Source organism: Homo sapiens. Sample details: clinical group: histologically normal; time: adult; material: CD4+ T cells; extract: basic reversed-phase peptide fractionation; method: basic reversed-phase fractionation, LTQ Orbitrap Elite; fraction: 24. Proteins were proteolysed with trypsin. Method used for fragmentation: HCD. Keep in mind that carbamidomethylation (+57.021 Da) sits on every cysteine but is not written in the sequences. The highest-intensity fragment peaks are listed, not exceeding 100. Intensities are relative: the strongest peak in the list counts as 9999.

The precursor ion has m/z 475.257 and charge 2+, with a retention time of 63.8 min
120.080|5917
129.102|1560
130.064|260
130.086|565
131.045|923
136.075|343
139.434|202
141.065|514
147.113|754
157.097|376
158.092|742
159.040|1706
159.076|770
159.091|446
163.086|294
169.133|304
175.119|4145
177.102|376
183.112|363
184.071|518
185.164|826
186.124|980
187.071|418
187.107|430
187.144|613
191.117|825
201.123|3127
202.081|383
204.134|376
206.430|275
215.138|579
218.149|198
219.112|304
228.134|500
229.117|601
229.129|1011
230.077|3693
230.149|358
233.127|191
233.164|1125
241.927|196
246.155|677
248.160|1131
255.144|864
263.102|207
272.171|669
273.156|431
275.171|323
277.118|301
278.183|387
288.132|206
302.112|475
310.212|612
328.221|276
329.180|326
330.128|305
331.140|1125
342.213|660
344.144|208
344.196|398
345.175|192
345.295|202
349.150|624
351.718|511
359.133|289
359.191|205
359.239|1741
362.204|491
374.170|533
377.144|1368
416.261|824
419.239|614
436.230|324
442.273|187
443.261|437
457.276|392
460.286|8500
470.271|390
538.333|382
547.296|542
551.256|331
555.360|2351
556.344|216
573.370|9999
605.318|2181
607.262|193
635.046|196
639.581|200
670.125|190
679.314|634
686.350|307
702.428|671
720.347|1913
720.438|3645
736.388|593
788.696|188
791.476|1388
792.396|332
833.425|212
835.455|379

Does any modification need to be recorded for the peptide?
Modified: yes (carbamylation on the N-terminus).

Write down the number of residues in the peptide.
The peptide has 8 residues.

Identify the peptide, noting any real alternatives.
[+43.0058]-DAFLTLAR (high, 99%)

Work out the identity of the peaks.
| m/z | ion |
|---|---|
| 120.080 | Imm-F |
| 131.045 | a1 |
| 158.092 | y1-NH3 |
| 159.040 | b1 |
| 175.119 | y1 |
| 187.144 | int. LT-CO |
| 191.117 | int. AF-CO |
| 202.081 | a2 |
| 215.138 | int. LT |
| 219.112 | int. AF |
| 229.129 | y2-NH3 |
| 230.077 | b2 |
| 246.155 | y2 |
| 278.183 | y5-H2O(2+) |
| 310.212 | int. LTL-H2O |
| 328.221 | int. LTL |
| 342.213 | y3-NH3 |
| 344.196 | int. FLT-H2O |
| 349.150 | a3 |
| 351.718 | y6-H2O(2+) |
| 359.133 | b3-H2O |
| 359.239 | y3 |
| 362.204 | int. FLT |
| 377.144 | b3 |
| 442.273 | y4-H2O |
| 443.261 | y4-NH3 |
| 460.286 | y4 |
| 555.360 | y5-H2O |
| 556.344 | y5-NH3 |
| 573.370 | y5 |
| 686.350 | b6-H2O |
| 702.428 | y6-H2O |
| 720.438 | y6 |
| 791.476 | y7 |

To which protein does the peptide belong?
Histone acetyltransferase p300 (EP300, Q09472), residues 1628 to 1635 (shared; other genes: 1).

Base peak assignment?
The peak at m/z 573.370 is the ion y5, which here means the last 5 residues (LTLAR), charge 1+.

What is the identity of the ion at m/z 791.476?
The ion observed at m/z 791.476 is y7. It represents the last 7 residues (AFLTLAR), charge 1+.